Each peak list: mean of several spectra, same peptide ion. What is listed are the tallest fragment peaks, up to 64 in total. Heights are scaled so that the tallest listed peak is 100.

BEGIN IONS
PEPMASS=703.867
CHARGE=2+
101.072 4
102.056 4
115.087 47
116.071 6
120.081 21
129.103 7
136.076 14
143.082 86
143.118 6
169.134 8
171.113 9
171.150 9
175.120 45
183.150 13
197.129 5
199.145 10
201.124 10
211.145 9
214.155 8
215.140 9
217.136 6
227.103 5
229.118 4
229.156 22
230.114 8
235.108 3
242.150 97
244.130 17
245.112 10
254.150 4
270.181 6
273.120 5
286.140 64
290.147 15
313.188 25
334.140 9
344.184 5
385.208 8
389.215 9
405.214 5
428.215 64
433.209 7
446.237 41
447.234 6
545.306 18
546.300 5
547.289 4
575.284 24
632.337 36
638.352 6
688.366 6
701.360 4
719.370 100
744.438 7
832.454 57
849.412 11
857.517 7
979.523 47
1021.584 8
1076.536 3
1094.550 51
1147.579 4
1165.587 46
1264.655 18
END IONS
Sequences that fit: {"(carb)-VVADFLSSVGVDR": 0.99}
Elemental formula: C61H99N17O21
Ion assignments: y1 = 175.120; y2 = 290.147; y3 = 389.215; y4 = 446.237; y5 = 545.306; y6 = 632.337; y7 = 719.370; y8 = 832.454; y9 = 979.523; y10 = 1094.550; y11 = 1165.587; y12 = 1264.655; b1 = 143.082; b2 = 242.150; b3 = 313.188; b4 = 428.215; b5 = 575.284; b6 = 688.366; y2-NH3 = 273.120; y7-H2O = 701.360; y10-H2O = 1076.536; y11-H2O = 1147.579; a1 = 115.087; a2 = 214.155; a5 = 547.289; int. VA-CO = 143.118; int. VA = 171.113; int. LS = 201.124; int. SVG = 244.130; int. VAD = 286.140; int. ADF = 334.140; int. VADF = 433.209; imm F = 120.081; y4 isotope = 447.234; y5 isotope = 546.300

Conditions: Derived from Escherichia coli. Fragmentation used: HCD.